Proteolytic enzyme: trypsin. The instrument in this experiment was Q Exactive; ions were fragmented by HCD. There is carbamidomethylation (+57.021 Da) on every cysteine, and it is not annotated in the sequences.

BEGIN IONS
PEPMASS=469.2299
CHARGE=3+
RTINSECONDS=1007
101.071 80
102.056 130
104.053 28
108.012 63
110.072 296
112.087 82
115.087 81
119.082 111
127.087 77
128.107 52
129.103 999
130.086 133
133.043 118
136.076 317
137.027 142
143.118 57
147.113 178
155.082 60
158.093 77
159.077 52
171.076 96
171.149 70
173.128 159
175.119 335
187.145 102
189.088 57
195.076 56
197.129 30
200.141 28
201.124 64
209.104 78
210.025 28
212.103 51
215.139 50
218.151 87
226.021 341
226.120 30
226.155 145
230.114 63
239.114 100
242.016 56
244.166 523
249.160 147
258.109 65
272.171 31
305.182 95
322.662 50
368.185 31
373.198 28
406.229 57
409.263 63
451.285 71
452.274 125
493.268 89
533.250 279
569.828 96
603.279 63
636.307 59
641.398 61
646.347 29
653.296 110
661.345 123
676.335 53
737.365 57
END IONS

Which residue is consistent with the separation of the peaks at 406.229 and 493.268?
That is a gap of 87.039, so it matches serine (S) (residue mass 87.032).

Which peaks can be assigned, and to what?
101.071	imm Q
110.072	imm H
129.103	y1-H2O
130.086	y1-NH3
133.043	imm C(cam)
147.113	y1
200.141	y2-H2O
201.124	y2-NH3
212.103	b2-H2O
218.151	y2
230.114	b2
305.182	y3
406.229	y4
493.268	y5
653.296	y6

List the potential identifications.
TQTHATLCSTSAK
Estimated probability: 0.99

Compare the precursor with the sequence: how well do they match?
Calculated m/z: 469.2295; error: +0.8 ppm.

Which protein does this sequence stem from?
Dihydropyrimidine dehydrogenase [NADP(+)] (DPYD, Q12882), residues 22 to 34.

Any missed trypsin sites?
Zero missed sites.